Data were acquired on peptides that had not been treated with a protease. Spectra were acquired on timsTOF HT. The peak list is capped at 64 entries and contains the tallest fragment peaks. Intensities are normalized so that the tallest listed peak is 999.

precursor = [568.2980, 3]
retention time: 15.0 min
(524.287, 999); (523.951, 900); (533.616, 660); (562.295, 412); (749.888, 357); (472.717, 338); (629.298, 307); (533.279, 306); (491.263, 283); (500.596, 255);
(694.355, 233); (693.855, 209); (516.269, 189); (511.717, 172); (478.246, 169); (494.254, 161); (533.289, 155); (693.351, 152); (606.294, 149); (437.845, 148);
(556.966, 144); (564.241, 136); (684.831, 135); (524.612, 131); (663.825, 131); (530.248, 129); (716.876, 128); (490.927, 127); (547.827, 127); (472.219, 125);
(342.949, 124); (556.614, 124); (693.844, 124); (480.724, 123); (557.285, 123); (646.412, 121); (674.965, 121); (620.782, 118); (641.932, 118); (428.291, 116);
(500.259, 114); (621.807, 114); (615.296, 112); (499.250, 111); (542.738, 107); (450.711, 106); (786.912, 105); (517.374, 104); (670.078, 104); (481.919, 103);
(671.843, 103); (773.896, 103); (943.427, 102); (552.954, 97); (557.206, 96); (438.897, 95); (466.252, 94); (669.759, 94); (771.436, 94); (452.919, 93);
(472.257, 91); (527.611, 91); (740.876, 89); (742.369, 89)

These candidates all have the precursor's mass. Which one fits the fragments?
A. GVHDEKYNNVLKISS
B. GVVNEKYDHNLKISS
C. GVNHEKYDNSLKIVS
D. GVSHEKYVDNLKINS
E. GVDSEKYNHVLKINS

Option C.

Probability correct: 99%
Fragment ions: 562.295: precursor-18^3+, 749.888: b13^2+, 629.298: b11^2+, 694.355: b12^2+ M+2, 693.855: b12^2+ M+1, 516.269: y13^3+, 693.351: b12^2+, 564.241: b10-17^2+, 684.831: b12-17^2+, 716.876: y12^2+, 472.219: b8^2+, 646.412: y6, 620.782: b11-17^2+, 428.291: y4-18, 773.896: y13^2+, 943.427: b8, 740.876: b13-18^2+